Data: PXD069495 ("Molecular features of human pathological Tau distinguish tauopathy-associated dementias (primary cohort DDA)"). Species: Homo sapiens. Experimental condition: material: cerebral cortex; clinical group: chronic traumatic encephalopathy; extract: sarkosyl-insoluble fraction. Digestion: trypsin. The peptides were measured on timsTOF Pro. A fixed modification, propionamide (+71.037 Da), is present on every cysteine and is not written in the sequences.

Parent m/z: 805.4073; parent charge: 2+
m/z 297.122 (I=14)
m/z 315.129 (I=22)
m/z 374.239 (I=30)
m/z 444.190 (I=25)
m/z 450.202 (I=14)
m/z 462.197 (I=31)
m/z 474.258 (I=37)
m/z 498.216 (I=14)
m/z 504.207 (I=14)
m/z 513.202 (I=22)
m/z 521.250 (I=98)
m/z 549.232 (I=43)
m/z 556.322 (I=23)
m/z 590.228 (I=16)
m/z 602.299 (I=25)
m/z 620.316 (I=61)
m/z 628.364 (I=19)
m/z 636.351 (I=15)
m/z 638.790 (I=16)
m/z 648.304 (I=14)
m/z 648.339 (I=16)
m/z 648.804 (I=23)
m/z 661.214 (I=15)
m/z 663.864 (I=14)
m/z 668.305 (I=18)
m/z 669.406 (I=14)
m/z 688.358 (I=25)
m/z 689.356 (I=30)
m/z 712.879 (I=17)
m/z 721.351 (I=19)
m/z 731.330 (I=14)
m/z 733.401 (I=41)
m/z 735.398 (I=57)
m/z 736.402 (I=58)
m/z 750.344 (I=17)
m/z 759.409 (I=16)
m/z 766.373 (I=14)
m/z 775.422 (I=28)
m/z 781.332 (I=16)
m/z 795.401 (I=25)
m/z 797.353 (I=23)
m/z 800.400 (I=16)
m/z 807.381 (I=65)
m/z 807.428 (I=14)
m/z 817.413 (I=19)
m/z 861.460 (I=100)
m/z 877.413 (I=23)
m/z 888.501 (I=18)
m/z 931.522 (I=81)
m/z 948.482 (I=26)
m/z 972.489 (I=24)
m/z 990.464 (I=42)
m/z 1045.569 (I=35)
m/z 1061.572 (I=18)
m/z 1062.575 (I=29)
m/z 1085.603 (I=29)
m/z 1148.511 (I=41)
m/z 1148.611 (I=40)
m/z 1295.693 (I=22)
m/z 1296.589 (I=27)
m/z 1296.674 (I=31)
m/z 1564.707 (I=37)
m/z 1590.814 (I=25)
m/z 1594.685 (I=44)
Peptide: EGQFSSLQLVAM(+15.99)QR
ID confidence: 0.99
Elemental formula: C68H112N20O23S
Mass error: +4.4 ppm
Explained intensity: 34%
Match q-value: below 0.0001
Protein match: Ephrin type-B receptor 6 (EPHB6, O15197)
Species: Homo sapiens
Measured neutral mass: 1608.800 Da
Residues whose order the peaks leave open: E1-Q3, S6-L7, A11-R14
What each peak is:
mz,ion
521.250,y4
620.316,y5
733.401,y6
861.460,y7
1061.572,y9
1148.611,y10
1295.693,y11
648.339,y11++
315.129,b3
462.197,b4
549.232,b5
877.413,b8
556.322,y5-CH4SO
669.406,y6-CH4SO
297.122,b3-H2O
444.190,b4-H2O
731.330,b7-H2O
972.489,b9-H2O